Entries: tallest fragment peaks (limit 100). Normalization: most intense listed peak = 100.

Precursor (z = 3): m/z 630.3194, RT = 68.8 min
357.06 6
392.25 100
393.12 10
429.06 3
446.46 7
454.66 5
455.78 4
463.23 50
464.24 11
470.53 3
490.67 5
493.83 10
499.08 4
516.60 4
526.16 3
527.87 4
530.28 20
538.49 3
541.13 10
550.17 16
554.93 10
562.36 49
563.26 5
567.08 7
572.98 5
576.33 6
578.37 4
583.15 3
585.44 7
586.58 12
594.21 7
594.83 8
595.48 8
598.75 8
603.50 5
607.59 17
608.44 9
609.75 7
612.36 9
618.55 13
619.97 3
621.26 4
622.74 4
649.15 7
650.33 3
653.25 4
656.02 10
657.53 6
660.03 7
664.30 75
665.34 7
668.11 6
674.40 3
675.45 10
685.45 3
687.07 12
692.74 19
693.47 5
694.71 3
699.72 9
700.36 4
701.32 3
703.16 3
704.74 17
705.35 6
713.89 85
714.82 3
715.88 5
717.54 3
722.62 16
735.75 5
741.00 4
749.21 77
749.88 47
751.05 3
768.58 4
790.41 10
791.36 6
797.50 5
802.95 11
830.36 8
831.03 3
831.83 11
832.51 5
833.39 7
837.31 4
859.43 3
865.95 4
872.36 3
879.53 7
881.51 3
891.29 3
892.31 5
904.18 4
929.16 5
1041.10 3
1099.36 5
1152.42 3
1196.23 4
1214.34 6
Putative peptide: GDLC(+57.02)ALAERLDIVAGC(+57.02)R
Probability correct: 99%
Modifications: carbamidomethylation on C4 and carbamidomethylation on C16 | Elemental formula: C77H133N25O26S2 | Monoisotopic mass: 1887.9295 Da | Precursor error: +3.6 ppm | Bonds covered: 10 of 16 | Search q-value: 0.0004 | Organism: Homo sapiens | Measured neutral mass: 1887.936 Da | Stretches of unproven order: G1-C4, L6-A7, G15-R17
Ions assigned:
392.25  y3
393.12  y3 M+1
463.23  y4
464.24  y4 M+1
493.83  b9^2+
530.28  y9^2+
550.17  b10^2+
562.36  y5
563.26  y5 M+1
594.83  y10^2+
612.36  b6-H2O
664.30  b12^2+
675.45  y6
687.07  y12^2+
713.89  b13^2+
722.62  y13^2+
749.21  b14^2+
790.41  y7
791.36  y7 M+1
830.36  b8

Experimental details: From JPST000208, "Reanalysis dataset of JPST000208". The biological source of the sample is Homo sapiens. Conditions of this sample: material: cultured cells; health: colorectal cancer; mixed cell lines: SW480 (non-metastatic) and SW620 (metastatic). The sample was digested using trypsin. Recorded on LTQ Orbitrap Velos. Fragment masses are of low resolution, good to about 0.5 m/z.